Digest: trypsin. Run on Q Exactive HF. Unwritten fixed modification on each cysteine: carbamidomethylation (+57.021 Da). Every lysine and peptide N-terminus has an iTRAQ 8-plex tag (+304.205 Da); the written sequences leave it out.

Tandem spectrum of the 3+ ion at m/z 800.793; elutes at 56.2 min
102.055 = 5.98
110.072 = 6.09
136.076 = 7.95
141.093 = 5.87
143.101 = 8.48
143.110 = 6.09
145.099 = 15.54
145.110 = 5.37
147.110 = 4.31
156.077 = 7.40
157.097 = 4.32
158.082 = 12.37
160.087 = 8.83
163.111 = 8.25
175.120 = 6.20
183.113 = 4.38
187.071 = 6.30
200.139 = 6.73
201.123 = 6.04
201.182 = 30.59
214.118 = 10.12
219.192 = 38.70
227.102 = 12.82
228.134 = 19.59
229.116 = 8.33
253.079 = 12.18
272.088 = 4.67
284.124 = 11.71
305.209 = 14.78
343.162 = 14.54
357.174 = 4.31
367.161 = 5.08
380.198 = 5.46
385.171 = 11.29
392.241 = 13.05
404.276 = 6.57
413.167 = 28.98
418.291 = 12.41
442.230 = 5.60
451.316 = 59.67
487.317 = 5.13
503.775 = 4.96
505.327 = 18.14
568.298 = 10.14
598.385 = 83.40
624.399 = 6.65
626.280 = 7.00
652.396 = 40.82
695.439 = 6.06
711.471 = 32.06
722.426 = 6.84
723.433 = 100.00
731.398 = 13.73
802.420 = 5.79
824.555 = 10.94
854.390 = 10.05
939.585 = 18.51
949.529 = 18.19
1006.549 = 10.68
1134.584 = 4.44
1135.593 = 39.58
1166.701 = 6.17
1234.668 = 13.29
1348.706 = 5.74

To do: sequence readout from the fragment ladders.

The precursor is at m/z 800.793, its charge is 3+, and its neutral mass is 2399.357 Da.

The y series is read from the C-terminus and starts from water plus a proton (19.018):
y1 451.316: +432.298 = K(+304.21)
y2 598.385: +147.069 = F
y3 711.471: +113.086 = L/I
y4 824.555: +113.084 = L/I
y5 939.585: +115.030 = D
y7 1166.701: +227.116 = a mass that would fit L/I + N, or Q + V
What remains between the final y ion and the whole peptide (MH+)? 1233.66 = a stretch that the mass alone does not identify

b series (read from the N-terminus; start 1.007, a proton):
b1 392.241: +391.234 = S with the terminal +304.21
b2 505.327: +113.086 = L/I
b3 652.396: +147.069 = F
b4 723.433: +71.037 = A
b6 949.529: +226.096 = a mass that would fit E + P
b7 1006.549: +57.020 = G
b8 1135.593: +129.044 = E
b9 1234.668: +99.075 = V
b10 1348.706: +114.038 = N

Across the two ladders, b 1348.706 to the complement of y 939.585: 113.08 = L/I

That gives SLFA{226.096}GEVNLDLLFK; these steps do not settle the rest. Leu and Ile weigh the same, so both are written L.

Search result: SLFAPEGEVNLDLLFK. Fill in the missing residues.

226.096 Da is PE, whose residues add up to 226.095.
The whole peptide comes to 2399.356 Da, against 2399.357 measured.

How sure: high
Annotated peaks: 102.055 imm(E), 187.071 int. EG, 200.139 int. NL-CO, 201.123 int. EV-CO, 214.118 int. VN, 227.102 int. PE, 228.134 int. NL, 229.116 int. EV, 284.124 int. PEG, 343.162 int. EVN, 392.241 b1, 413.167 int. PEGE, 442.230 int. VNLD, 451.316 y1, 487.317 b2-H2O, 505.327 b2, 598.385 y2, 624.399 a3, 626.280 int. PEGEVN, 652.396 b3, 695.439 a4, 711.471 y3, 723.433 b4, 824.555 y4, 939.585 y5, 949.529 b6, 1006.549 b7, 1135.593 b8, 1166.701 y7, 1234.668 b9, 1348.706 b10